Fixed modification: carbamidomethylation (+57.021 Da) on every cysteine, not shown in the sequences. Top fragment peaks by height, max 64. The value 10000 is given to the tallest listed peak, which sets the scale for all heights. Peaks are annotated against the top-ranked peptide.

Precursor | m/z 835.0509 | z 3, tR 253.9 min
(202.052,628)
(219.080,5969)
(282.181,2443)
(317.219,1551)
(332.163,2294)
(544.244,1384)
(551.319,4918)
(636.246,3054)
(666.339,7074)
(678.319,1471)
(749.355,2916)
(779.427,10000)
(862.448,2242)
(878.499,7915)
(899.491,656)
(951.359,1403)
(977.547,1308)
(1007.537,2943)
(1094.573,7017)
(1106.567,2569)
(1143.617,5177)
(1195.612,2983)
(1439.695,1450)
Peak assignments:
317.22	y3 +GLK
551.32	y5 +SF
666.34	y6 +D
779.43	y7 +L
878.50	y8 +V
1007.54	y9 +E
1094.57	y10 +S
1195.61	y11 +T
1439.70	y13 +DE
219.08	b2 +AM[Oxidation]
332.16	b3 +I
636.25	b6 +CGS
951.36	b9 +PSM
544.24	PSMLD internal
Best match: AM[Oxidation]ICGSPSMLDETSEVLDSFGLK
Assignment confidence: very strong, 99%
Next best: none found
Modifications: oxidation on M2
Molecular formula: C105H171N25O39S3
Theoretical neutral mass: 2502.1328 Da
Explained intensity: 76%
Cleavages seen: 13 of 22
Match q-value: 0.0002
Measured neutral mass: 2502.131 Da
Residues whose order the peaks leave open: A1-M2, C4-S6, P7-M9, D11-E12, S19-F20, G21-K23

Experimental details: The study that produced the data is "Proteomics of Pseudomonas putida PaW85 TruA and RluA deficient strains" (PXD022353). The sample was obtained from Pseudomonas putida KT2440. Sample details: strain: PaW85 (KT2440 isogenic); material: whole cells; genotype: wild type; medium: M9 glucose + casamino acids; time: mid-log phase. The proteins underwent trypsin digestion. The peptides were measured on LTQ Orbitrap XL.